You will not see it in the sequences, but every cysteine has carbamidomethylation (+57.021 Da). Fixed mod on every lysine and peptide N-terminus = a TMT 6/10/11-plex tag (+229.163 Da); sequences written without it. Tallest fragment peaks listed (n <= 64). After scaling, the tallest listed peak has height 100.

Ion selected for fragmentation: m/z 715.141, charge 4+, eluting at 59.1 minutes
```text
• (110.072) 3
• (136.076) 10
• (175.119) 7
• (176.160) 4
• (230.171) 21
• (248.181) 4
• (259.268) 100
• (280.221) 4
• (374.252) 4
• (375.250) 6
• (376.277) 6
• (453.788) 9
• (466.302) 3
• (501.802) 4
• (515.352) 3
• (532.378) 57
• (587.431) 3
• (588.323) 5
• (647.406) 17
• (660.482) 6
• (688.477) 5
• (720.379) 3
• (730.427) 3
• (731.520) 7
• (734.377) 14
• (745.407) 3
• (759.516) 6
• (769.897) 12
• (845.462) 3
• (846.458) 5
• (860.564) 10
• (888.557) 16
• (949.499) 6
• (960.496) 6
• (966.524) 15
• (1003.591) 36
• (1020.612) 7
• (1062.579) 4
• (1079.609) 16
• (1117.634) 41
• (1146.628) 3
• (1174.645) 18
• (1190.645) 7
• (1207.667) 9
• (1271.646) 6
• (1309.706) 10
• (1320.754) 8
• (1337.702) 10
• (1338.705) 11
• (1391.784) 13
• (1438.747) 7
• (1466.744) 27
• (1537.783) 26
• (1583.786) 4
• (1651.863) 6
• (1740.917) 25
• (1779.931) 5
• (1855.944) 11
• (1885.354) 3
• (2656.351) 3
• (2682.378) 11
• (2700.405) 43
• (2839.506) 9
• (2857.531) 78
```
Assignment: KTAENDGYEAIQLGFDDKR (confidence 99%)
Modified residues: only the fixed ones; Elemental formula: C117[13C]12H204N29[15N]3O40; Monoisotopic mass: 2856.5226 Da; Share of listed intensity explained: 60%; Bonds covered: 16 of 18; Protein's organism: Bacillus subtilis; Order not shown by the fragments: G14-D16
What each peak is: {"p": 2857.531, "y2": 532.378, "b6": 1117.634, "b9": 1466.744, "b10": 1537.783, "y13": 1740.917, "whole tag": 230.171, "b7": 1174.645, "y3": 647.406, "b4": 888.557, "y7": 1079.609, "y6": 966.524, "y10": 1391.784, "b8 M+1": 1338.705, "y14": 1855.944, "imm(Y)": 136.076, "a4": 860.564, "b8": 1337.702, "y8": 1207.667, "y9": 1320.754, "y1": 175.119, "a3": 731.520, "y8-NH3": 1190.645, "y6-NH3": 949.499, "b3": 759.516, "a2": 660.482, "b2": 688.477, "internal DDK": 588.323, "b5++": 501.802, "y7-NH3": 1062.579, "y2-NH3": 515.352, "b1": 587.431, "y4-NH3": 745.407}

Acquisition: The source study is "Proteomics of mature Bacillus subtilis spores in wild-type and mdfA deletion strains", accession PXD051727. Species sampled: Bacillus subtilis PY79. Sample details: strain: PY79; material: mature spores; extract: high pH reversed-phase peptide fraction; fraction: 4. Digestion enzyme: trypsin. MS/MS acquired on Orbitrap Fusion.